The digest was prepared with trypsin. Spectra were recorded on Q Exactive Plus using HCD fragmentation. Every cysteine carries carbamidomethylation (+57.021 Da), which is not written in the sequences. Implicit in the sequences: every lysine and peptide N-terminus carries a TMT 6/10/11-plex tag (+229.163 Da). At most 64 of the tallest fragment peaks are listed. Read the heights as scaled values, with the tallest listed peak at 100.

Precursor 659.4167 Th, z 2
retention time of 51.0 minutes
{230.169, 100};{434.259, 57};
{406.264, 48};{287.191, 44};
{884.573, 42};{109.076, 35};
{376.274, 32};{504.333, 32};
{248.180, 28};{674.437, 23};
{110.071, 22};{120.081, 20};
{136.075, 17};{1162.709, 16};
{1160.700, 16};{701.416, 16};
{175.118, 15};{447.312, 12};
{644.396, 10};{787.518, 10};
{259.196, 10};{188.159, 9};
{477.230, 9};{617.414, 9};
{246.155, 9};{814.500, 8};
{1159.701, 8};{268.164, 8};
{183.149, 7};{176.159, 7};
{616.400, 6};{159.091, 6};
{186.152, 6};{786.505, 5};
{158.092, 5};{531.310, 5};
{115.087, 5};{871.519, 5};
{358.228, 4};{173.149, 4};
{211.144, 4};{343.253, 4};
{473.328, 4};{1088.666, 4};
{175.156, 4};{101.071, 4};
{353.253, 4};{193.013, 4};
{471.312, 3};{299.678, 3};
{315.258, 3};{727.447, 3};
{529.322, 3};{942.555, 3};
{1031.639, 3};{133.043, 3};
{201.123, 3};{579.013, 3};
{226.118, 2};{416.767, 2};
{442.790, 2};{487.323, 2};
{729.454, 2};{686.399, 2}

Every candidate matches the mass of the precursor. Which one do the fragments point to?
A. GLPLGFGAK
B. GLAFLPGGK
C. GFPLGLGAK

C

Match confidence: 0.99
Explained peaks: y1 (376.274), y2 (447.312), y3 (504.333), y4 (617.414), y5 (674.437), y6 (787.518), y7 (884.573), y7^2+ (442.790), y8 (1031.639), b1 (287.191), b2 (434.259), b3 (531.310), b4 (644.396), b5 (701.416), b6 (814.500), b7 (871.519), b8 (942.555), a1 (259.196), a2 (406.264), a4 (616.400), a6 (786.505), int. PL-28 (183.149), int. PL (211.144), int. PLG (268.164), imm(F) (120.081), intact tag (230.169)